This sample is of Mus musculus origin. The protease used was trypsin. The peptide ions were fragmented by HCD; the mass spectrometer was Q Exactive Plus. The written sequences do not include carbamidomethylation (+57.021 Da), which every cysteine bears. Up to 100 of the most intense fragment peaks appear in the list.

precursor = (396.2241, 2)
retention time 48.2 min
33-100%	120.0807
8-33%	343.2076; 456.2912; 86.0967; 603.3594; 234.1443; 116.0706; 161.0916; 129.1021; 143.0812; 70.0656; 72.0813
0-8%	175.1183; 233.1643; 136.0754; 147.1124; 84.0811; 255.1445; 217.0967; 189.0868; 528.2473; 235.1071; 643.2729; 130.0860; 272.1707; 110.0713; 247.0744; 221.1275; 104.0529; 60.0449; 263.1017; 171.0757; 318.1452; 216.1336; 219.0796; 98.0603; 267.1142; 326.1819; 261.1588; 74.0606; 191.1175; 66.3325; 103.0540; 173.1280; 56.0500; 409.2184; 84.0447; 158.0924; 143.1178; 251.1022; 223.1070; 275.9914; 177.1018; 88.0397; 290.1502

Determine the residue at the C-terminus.
R, that is, arginine.

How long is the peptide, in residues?
7 residues in total.

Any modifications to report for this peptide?
Modifications to report: none.

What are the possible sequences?
STFIAPR [0.99]

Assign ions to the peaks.
175.1183: y1, 272.1707: y2, 343.2076: y3, 456.2912: y4, 603.3594: y5, 189.0868: b2, 158.0924: y1-NH3, 255.1445: y2-NH3, 326.1819: y3-NH3, 171.0757: b2-H2O, 318.1452: b3-H2O, 60.0449: a1, 161.0916: a2, 233.1643: internal FI-CO, 261.1588: internal FI, 70.0656: imm. P, 74.0606: imm. T, 86.0967: imm. L/I, 120.0807: imm. F

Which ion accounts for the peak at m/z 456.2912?
The peak at m/z 456.2912 is the ion y4, which here means the last 4 residues (IAPR), charge 1+.